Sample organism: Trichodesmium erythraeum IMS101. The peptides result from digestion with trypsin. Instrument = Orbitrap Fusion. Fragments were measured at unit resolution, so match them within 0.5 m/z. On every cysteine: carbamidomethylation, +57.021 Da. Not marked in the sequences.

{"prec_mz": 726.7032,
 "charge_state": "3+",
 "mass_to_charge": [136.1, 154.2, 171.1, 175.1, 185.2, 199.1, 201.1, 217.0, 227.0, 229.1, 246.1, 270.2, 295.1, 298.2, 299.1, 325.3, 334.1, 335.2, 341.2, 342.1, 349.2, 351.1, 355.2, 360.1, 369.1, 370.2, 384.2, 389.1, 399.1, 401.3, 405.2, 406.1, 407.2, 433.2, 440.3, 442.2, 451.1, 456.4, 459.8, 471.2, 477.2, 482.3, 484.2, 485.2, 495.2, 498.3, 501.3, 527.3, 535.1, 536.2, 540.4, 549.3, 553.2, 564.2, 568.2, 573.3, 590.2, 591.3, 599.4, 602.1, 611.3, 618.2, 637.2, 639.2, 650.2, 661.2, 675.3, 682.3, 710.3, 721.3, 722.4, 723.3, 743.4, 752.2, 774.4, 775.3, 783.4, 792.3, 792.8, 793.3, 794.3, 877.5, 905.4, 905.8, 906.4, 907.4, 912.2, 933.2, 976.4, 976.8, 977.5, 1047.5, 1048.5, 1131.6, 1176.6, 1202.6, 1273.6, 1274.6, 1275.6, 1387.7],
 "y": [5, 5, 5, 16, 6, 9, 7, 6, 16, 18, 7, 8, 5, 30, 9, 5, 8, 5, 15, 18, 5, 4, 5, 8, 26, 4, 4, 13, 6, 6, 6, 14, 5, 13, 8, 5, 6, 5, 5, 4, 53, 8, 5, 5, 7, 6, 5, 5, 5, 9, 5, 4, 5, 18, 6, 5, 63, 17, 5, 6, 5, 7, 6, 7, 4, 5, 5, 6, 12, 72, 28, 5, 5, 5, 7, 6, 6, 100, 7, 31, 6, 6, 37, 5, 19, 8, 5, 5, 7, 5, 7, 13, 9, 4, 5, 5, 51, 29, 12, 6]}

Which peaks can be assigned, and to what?
136.1 immonium Y, 175.1 y1, 229.1 y2-17, 246.1 y2, 270.2 b3, 389.1 y3-17, 406.1 y3, 407.2 y3 13C, 433.2 b4, 477.2 y4, 536.2 a5, 564.2 b5, 590.2 y5, 591.3 y5 13C, 661.2 b6, 721.3 y6, 722.4 y6 13C, 792.3 y7 or b7, 905.4 y8 or b8, 976.4 y9, 1047.5 y10, 1048.5 y10 13C, 1131.6 b10, 1176.6 y11, 1202.6 b11, 1273.6 y12 or b12

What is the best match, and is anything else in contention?
VGIYMPMIPEAAIAMLACAR [0.99]

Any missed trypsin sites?
Missed cleavages: none.

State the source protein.
Acetyl-coenzyme A synthetase (acsA, Q112I3), residues 142 to 161.

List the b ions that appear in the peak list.
b3, b4, b5, b6, b10 and b11.